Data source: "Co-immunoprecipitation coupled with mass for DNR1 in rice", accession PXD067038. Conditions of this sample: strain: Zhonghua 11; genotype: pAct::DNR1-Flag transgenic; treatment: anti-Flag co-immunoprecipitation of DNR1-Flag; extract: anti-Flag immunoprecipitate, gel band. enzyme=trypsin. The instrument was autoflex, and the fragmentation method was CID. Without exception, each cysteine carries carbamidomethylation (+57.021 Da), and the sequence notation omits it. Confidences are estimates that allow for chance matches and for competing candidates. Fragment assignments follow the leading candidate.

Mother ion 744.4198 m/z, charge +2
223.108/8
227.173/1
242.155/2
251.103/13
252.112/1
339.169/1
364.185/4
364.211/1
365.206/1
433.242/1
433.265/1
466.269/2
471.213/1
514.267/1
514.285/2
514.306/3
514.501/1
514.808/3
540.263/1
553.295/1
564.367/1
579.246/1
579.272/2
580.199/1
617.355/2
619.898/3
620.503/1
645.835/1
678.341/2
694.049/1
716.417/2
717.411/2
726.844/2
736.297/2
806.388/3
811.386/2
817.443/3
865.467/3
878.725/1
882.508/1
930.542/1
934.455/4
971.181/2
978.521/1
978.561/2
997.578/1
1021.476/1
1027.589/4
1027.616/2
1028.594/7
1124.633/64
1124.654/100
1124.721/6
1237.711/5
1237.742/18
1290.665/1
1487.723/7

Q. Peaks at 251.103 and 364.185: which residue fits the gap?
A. Spacing 113.082 -> leucine or isoleucine (L/I), residue mass 113.084.

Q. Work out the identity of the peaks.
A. 223.11 -> a2; 227.17 -> internal-LL; 251.10 -> b2; 364.19 -> b3; 514.31 -> y9 2+; 514.81 -> y9 2+ isotope; 617.36 -> y5; 716.42 -> y6; 930.54 -> y8; 1027.62 -> y9; 1124.65 -> y10; 1237.74 -> y11

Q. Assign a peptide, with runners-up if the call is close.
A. SYLPPLTVEDLLK (confidence 0.99)

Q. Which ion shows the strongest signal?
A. The ion y10 accounts for m/z 1124.654: the last 10 residues (PPLTVEDLLK), charge 1+.

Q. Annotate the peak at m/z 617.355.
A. At m/z 617.355: y5, corresponding to the last 5 residues (EDLLK), charge 1+.

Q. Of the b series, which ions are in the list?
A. b2 and b3.